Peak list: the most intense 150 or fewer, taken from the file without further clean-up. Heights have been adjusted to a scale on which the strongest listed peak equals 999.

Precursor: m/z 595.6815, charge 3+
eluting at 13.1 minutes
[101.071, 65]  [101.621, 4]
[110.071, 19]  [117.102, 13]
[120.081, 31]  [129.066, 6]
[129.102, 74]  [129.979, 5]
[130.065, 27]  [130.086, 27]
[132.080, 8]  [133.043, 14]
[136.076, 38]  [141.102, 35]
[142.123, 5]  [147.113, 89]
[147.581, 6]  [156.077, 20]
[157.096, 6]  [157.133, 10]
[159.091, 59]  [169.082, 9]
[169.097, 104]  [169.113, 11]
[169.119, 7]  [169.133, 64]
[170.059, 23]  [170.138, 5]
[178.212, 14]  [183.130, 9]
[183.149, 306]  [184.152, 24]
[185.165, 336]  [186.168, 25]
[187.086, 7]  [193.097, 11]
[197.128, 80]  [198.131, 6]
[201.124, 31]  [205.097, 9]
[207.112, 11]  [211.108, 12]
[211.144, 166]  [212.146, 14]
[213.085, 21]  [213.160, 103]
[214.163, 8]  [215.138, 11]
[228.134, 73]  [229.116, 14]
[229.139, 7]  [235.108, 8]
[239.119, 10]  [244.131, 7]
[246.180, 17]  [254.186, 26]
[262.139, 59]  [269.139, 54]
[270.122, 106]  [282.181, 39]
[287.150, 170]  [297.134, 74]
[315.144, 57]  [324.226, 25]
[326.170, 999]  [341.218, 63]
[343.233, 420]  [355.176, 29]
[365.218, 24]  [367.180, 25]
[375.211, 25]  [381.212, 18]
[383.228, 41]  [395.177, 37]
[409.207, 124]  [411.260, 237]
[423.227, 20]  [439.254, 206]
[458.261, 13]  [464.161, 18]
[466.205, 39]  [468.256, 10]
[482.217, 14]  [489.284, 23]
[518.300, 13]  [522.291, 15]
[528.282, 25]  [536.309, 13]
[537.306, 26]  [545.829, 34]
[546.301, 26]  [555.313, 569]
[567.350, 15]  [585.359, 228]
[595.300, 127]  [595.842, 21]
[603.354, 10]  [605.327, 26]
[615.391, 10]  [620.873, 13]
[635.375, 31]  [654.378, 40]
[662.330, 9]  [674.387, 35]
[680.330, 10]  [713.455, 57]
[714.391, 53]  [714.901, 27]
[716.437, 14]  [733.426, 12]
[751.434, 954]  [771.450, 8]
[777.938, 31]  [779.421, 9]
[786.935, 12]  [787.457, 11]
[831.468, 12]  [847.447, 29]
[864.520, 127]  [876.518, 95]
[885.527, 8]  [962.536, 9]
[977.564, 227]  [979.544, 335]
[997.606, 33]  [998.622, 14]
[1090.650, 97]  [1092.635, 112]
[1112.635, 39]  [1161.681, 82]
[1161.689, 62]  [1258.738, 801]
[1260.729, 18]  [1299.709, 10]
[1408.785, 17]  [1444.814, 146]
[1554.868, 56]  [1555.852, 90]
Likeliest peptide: IVQWPAITYKPLLDK
How sure: very high
Mods: none
Precursor error: -0.5 ppm
Matched intensity: 33%
Neutral mass: 1784.023 Da
Residues whose order the peaks leave open: I1-V2, P11-L13
Explained peaks:
| m/z | ion |
|---|---|
| 1258.74 | y11 |
| 185.17 | a2 |
| 585.36 | y5 |
| 977.56 | y8 |
| 439.25 | internal-PLLD |
| 1444.81 | y12 |
| 213.16 | b2 |
| 1090.65 | y9 |
| 876.52 | y7 |
| 1555.85 | y13-NH3 |
| 147.11 | y1 |
| 129.10 | y1-H2O |
| 101.07 | imm Q |
| 341.22 | b3 |
| 1161.69 | y10 |
| 159.09 | imm W |
| 262.14 | y2 |
| 713.46 | y6 |
| 1554.87 | y13-H2O |
| 383.23 | internal-PAIT |
| 282.18 | internal-PAI |
| 136.08 | imm Y |
| 674.39 | internal-PAITYK |
| 545.83 | y9^2+ |
| 777.94 | y13-H2O^2+ |
| 355.18 | internal-WPA |
| 130.09 | y1-NH3 |
| 186.17 | a2 isotope |
| 324.23 | internal-PLL |
| 489.28 | y8^2+ |
| 567.35 | y5-H2O |
| 620.87 | y11-H2O^2+ |
| 786.94 | y13^2+ |
| 468.26 | internal-WPAI |
| 214.16 | b2 isotope |
| 244.13 | y2-H2O |

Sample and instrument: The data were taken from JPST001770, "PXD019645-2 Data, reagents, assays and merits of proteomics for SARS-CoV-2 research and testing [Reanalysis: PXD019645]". The sample was digested using trypsin. The measurements were made on Orbitrap Fusion Lumos.